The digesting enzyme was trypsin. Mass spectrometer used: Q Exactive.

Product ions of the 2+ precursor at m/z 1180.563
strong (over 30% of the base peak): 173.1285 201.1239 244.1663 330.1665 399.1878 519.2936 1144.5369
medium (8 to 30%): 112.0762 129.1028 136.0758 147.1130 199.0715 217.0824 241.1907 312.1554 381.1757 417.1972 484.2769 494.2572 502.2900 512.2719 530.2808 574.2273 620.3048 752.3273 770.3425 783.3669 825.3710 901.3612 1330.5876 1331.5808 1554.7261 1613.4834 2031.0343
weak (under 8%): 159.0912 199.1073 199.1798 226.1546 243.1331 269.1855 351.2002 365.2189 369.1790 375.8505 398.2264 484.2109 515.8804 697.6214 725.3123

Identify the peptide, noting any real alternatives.
SIESLLDGTNWPTYYSASMPK
Probability correct: 0.99

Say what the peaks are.
147.11: y1
244.17: y2
620.30: y6
783.37: y7
1144.54: y10
201.12: b2
330.17: b3
417.20: b4
530.28: b5
129.10: y1-H2O
226.15: y2-H2O
312.16: b3-H2O
399.19: b4-H2O
512.27: b5-H2O
173.13: a2
502.29: a5
199.07: ES-H2O internal
199.11: PT internal
217.08: ES internal
243.13: IE internal
136.08: imm(Y)
159.09: imm(W)